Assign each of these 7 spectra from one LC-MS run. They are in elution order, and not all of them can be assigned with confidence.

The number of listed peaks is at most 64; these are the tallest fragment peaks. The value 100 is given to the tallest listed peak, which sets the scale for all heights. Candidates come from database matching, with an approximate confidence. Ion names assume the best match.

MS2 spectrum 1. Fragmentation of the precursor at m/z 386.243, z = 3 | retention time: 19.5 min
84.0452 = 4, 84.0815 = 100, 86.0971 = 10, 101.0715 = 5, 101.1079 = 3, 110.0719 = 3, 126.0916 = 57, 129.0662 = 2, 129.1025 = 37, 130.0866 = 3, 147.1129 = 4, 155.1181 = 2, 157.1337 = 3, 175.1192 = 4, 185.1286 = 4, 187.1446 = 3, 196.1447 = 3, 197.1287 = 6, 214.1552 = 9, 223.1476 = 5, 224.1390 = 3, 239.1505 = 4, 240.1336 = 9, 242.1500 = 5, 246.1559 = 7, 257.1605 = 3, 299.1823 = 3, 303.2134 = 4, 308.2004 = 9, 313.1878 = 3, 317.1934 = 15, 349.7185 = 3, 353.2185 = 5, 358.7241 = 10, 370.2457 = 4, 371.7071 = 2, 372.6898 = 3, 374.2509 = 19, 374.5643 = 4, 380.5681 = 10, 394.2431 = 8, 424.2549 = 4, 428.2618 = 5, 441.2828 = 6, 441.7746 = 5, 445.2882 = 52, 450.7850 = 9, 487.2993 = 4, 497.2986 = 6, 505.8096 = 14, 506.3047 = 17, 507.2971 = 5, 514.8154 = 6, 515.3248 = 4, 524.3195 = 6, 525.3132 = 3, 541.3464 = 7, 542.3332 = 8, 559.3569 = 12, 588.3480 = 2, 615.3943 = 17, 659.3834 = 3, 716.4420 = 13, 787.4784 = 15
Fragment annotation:
y1: 147.1129
y2: 303.2134
y5: 659.3834
y6: 787.4784
y6 2+: 394.2431
y7 2+: 450.7850
b2: 185.1286
y1-H2O: 129.1025
y1-NH3: 130.0866
a2: 157.1337
E-H2O immonium: 84.0452
K-NH3 immonium: 84.0815
L/I immonium: 86.0971
K immonium: 101.1079
Best hit: IAALKNELRK selected as M+1 (prob. 0.65); alternatively other (prob. 0.35)

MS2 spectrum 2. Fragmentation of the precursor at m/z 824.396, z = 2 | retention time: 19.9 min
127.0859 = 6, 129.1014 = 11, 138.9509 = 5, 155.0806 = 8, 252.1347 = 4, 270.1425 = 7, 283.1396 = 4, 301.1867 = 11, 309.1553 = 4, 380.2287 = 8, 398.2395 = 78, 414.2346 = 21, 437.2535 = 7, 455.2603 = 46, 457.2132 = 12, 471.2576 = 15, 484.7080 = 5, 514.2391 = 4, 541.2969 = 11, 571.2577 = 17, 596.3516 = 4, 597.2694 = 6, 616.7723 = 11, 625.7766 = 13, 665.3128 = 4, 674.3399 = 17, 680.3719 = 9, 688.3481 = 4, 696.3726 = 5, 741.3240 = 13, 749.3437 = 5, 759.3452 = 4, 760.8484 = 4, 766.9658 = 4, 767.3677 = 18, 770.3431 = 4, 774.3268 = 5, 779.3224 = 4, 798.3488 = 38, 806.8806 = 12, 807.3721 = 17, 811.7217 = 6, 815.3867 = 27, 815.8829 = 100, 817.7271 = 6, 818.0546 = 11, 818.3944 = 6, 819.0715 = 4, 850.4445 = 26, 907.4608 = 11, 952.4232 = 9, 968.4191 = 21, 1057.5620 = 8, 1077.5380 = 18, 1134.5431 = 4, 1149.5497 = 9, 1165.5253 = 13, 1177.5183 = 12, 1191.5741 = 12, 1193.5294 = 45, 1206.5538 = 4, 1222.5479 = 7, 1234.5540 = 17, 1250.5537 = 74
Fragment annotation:
y3: 301.1867
y4: 398.2395
y5: 455.2603
y7: 680.3719
y9: 850.4445
y10: 907.4608
y12: 1077.5380
y13: 1134.5431
y14: 1191.5741
y15 2+: 674.3399
y17 2+: 767.3677
b4: 457.2132
b5: 514.2391
b6: 571.2577
b8: 741.3240
b9: 798.3488
b11: 968.4191
b11 2+: 484.7080
b13: 1193.5294
b13 2+: 597.2694
b14: 1250.5537
b14 2+: 625.7766
y1-H2O: 129.1014
y4-H2O: 380.2287
b14-H2O 2+: 616.7723
a13: 1165.5253
a14: 1222.5479
precursor-H2O 2+: 815.3867
precursor-NH3 2+: 815.8829
int. GP-CO: 127.0859
int. GP: 155.0806
int. GPP: 252.1347
int. GPQ: 283.1396
int. GPPG: 309.1553
Best hit: NGERGGP[Oxidation]GGP[Oxidation]GPQGPPGK (prob. 0.75); alternatively other (prob. 0.25)

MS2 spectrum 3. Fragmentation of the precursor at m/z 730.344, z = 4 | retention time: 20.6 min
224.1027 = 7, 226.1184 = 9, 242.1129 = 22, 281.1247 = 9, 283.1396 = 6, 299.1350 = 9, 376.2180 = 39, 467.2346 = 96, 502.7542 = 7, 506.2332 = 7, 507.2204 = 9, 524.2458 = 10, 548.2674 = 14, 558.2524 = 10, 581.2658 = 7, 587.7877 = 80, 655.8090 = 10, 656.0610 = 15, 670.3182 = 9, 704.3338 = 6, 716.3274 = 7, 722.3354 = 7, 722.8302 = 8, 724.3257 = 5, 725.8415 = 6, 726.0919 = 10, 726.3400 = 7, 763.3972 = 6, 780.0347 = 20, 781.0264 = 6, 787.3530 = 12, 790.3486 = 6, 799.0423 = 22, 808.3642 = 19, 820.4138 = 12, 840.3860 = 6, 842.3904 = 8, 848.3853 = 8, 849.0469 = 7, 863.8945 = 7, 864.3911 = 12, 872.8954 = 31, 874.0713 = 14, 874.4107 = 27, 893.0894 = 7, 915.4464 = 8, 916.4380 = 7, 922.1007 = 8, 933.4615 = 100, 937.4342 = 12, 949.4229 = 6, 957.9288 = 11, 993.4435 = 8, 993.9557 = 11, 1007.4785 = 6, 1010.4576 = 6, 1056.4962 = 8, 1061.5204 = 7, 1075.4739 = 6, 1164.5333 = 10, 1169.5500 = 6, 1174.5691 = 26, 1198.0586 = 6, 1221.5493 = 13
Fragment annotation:
y4: 376.2180
y6: 548.2674
y8: 763.3972
y9: 820.4138
y10: 933.4615
y10 2+: 467.2346
y11 2+: 502.7542
y12: 1061.5204
y13: 1174.5691
y13 2+: 587.7877
y22 2+: 1007.4785
y23 3+: 704.3338
y26 2+: 1169.5500
y26 3+: 780.0347
y27 2+: 1198.0586
y27 3+: 799.0423
y29 3+: 874.0713
y30 3+: 893.0894
y31 3+: 922.1007
b3: 242.1129
b4: 299.1350
b6: 524.2458
b7: 581.2658
b10: 808.3642
b13: 1075.4739
b20 2+: 872.8954
b22 2+: 957.9288
b23 2+: 993.4435
b29 3+: 848.3853
y10-H2O: 915.4464
y10-NH3: 916.4380
b3-H2O: 224.1027
b4-H2O: 281.1247
b6-H2O: 506.2332
b6-NH3: 507.2204
b10-H2O: 790.3486
b16-H2O 2+: 670.3182
b20-H2O 2+: 863.8945
b20-NH3 2+: 864.3911
b22-NH3 2+: 949.4229
precursor-H2O 4+: 725.8415
precursor-NH3 4+: 726.0919
int. PQ: 226.1184
int. GPQ: 283.1396
int. P[Oxidation]GSKGD: 558.2524
precursor-NH3 4+ 13C: 726.3400
y29 3+ 13C: 874.4107
Best hit: GPSGPQGP[Oxidation]GGPP[Oxidation]GPKGNSGEP[Oxidation]GAP[Oxidation]GSKGDTGAK (prob. 0.70); alternatively other (prob. 0.30)

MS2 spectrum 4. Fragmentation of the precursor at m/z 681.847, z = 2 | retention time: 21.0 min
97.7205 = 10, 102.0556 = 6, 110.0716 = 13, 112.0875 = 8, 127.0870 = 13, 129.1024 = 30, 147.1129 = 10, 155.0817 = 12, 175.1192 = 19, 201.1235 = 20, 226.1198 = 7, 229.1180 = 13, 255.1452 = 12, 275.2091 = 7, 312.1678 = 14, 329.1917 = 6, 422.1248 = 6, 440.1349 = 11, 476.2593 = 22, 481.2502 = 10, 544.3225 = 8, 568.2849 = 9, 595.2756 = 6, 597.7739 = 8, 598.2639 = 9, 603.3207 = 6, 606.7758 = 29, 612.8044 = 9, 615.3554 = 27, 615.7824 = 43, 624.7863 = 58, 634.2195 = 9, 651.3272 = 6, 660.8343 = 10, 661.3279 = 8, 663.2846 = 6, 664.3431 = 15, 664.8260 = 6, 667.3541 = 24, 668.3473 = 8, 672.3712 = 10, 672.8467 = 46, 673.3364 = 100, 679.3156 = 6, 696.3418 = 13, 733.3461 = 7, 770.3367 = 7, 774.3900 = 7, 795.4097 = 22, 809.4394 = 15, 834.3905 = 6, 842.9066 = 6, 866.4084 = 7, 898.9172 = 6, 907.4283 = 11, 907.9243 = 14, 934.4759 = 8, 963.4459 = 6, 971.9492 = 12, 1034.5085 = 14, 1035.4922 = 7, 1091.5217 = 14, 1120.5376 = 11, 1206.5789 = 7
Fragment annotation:
y1: 175.1192
y3: 329.1917
y7: 667.3541
y9: 795.4097
y10 2+: 476.2593
b2: 155.0817
b3: 226.1198
b6: 568.2849
b8: 696.3418
b10: 866.4084
b12: 1034.5085
b13: 1091.5217
y2-NH3: 255.1452
y3-NH3: 312.1678
y10-NH3: 934.4759
y12-NH3: 1120.5376
b8-NH3: 679.3156
a2: 127.0870
a8: 668.3473
precursor-H2O 2+: 672.8467
precursor-NH3 2+: 673.3364
E immonium: 102.0556
R-NH3 immonium: 112.0875
Best hit: GPAGERGAP[Oxidation]GPAGPR (prob. 0.70); alternatively other (prob. 0.30)

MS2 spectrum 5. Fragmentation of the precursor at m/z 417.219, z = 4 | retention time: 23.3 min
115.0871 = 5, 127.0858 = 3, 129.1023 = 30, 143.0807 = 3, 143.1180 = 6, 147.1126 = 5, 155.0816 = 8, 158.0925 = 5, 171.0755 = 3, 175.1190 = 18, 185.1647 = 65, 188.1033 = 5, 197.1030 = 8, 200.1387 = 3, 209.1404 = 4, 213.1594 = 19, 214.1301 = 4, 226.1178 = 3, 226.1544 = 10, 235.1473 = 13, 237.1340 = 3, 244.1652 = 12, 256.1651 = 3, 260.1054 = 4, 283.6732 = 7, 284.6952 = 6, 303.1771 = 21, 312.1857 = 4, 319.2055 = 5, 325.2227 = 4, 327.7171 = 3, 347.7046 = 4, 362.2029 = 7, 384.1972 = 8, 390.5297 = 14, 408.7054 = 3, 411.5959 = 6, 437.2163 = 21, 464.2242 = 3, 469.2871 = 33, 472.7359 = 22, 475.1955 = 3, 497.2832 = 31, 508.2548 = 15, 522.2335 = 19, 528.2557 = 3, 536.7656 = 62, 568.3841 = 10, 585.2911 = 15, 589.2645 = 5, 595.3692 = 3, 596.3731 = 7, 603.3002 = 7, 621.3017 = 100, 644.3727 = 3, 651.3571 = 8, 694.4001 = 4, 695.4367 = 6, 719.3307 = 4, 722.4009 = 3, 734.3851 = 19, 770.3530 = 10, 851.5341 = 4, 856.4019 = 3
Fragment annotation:
y1: 175.1190
y3: 303.1771
y6: 589.2645
y8 2+: 408.7054
y9 2+: 437.2163
y10 2+: 472.7359
y11 2+: 508.2548
y12 2+: 536.7656
y13 2+: 585.2911
y13 3+: 390.5297
b2: 214.1301
b4: 384.1972
b5: 497.2832
b7: 651.3571
b8: 722.4009
y1-NH3: 158.0925
y9-NH3: 856.4019
y10-NH3 2+: 464.2242
y12-NH3 2+: 528.2557
b2-NH3: 197.1030
a5: 469.2871
a8: 694.4001
int. PGA: 226.1178
Best hit: GRP[Oxidation]GLPGAAGARGNDGAR (prob. 0.75); alternatively other (prob. 0.25)

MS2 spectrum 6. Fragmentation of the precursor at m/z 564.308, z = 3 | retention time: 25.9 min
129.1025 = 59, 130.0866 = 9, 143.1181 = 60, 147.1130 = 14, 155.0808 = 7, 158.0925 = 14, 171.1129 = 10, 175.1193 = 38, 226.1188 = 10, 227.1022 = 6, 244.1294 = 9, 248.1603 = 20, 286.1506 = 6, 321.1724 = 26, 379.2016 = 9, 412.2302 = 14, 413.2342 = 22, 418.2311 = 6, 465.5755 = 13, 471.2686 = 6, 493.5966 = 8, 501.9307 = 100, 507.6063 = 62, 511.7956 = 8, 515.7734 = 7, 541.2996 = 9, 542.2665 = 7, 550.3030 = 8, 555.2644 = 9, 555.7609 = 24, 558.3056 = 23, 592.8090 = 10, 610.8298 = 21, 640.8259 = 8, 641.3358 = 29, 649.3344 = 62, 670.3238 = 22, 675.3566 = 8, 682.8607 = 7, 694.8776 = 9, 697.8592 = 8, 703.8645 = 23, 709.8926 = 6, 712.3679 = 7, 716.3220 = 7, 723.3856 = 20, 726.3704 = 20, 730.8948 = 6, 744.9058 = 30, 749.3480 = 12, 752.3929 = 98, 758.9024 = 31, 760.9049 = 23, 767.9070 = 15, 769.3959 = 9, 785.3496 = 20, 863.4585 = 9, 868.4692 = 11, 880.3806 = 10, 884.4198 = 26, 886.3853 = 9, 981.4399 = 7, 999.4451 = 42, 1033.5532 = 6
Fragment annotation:
y1: 175.1193
y5: 471.2686
y7: 641.3358
y7 2+: 321.1724
y8: 712.3679
y9: 769.3959
y10: 868.4692
y12 2+: 541.2996
y16 2+: 760.9049
y16 3+: 507.6063
b2: 171.1129
b8 2+: 412.2302
b13 2+: 610.8298
b15 2+: 694.8776
b16 2+: 723.3856
b17 2+: 758.9024
y1-NH3: 158.0925
y3-NH3: 286.1506
y14-NH3 2+: 675.3566
y15-NH3 2+: 703.8645
y16-NH3 2+: 752.3929
b7-H2O: 649.3344
b11-NH3: 1033.5532
a2: 143.1181
precursor-H2O 3+: 558.3056
int. PG: 155.0808
int. GPA: 226.1188
Best hit: GLPGERGRVGAP[Oxidation]GPAGAR (prob. 0.75); alternatively other (prob. 0.25)

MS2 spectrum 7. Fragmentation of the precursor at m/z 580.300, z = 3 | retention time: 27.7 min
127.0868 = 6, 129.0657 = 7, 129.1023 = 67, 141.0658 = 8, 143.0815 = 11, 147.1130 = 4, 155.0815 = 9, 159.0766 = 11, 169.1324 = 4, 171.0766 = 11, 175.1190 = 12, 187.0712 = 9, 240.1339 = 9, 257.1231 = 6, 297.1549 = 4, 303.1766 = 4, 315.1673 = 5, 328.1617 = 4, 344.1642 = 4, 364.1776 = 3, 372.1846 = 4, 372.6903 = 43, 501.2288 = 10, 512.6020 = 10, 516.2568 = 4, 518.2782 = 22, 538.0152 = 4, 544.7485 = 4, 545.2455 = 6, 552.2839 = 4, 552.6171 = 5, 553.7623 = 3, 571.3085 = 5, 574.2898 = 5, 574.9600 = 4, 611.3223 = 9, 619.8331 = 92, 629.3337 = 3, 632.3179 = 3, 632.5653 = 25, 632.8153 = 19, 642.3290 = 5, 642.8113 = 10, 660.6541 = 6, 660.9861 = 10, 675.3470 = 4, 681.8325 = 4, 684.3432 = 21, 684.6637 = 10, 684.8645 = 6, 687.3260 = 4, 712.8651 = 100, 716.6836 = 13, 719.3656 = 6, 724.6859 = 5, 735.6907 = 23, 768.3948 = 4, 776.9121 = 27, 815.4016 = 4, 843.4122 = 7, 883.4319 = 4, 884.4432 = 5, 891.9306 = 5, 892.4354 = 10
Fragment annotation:
y1: 175.1190
y5: 516.2568
y6: 629.3337
y8: 815.4016
y11 2+: 571.3085
y12 2+: 619.8331
y13 2+: 684.3432
y14 2+: 712.8651
y15 2+: 776.9121
y15 3+: 518.2782
b2: 187.0712
b3: 315.1673
b4: 372.1846
b5: 501.2288
b7 2+: 328.1617
b8: 768.3948
y12-NH3 2+: 611.3223
y13-H2O 2+: 675.3470
b3-H2O: 297.1549
b13-NH3 2+: 632.3179
a2: 159.0766
precursor-H2O 3+: 574.2898
int. PG-CO: 127.0868
int. P[Oxidation]G-CO: 143.0815
int. PG: 155.0815
int. P[Oxidation]G: 171.0766
Best hit: GEKGEPGLRGEIGNP[Oxidation]GR (prob. 0.70); alternatively other (prob. 0.30)

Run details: Organism of origin: Homo sapiens. Proteolysis: trypsin. Spectra were acquired by HCD fragmentation; the instrument was Q Exactive.